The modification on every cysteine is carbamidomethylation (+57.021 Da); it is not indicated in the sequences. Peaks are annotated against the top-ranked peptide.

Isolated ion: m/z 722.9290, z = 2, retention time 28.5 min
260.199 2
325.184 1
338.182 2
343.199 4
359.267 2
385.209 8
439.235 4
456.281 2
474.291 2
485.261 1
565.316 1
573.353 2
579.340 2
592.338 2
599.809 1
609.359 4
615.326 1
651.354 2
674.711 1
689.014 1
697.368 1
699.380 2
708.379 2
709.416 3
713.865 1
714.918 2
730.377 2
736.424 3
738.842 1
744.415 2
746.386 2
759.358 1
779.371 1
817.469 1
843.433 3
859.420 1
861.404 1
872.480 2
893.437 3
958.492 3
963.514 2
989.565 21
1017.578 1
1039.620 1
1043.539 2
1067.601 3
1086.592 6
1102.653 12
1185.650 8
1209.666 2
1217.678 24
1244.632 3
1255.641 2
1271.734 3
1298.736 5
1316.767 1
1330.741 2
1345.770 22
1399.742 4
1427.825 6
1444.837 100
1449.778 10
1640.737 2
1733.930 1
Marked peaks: 260.199 = y2 +LK, 359.267 = y3 +V, 474.291 = y4 +D, 573.353 = y5 +V, 736.424 = y6 +Y, 989.565 = y9 +AT(-18.01)V, 1102.653 = y10 +L, 1217.678 = y11 +D, 1345.770 = y12 +K, 343.199 = b3 +VKD, 456.281 = b4 +L, 709.416 = b7 +AT(-18.01)V, 872.480 = b8 +Y, 1086.592 = b10 +VD, 1185.650 = b11 +V, 1298.736 = b12 +L, 817.469 = y7-H2O, 325.184 = b3-H2O, 592.338 = b6-H2O, 1444.837 = prec
Peptide candidates:
#1 VKDLAT(-18.01)VYVDVLK (confidence 85%)
Chemical formula: C68H113N15O19; Backbone bonds with an ion: 10 of 12; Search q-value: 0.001; Protein: Apolipoprotein A-I (APOA1, P02647); Position in protein: 35-47; Protein's organism: Homo sapiens; Neutral mass: 1443.843 Da

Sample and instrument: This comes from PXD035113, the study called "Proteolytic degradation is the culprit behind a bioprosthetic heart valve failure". The sample was prepared from Homo sapiens. The protein sample was treated with trypsin for digestion. The mass spectrometer was maXis.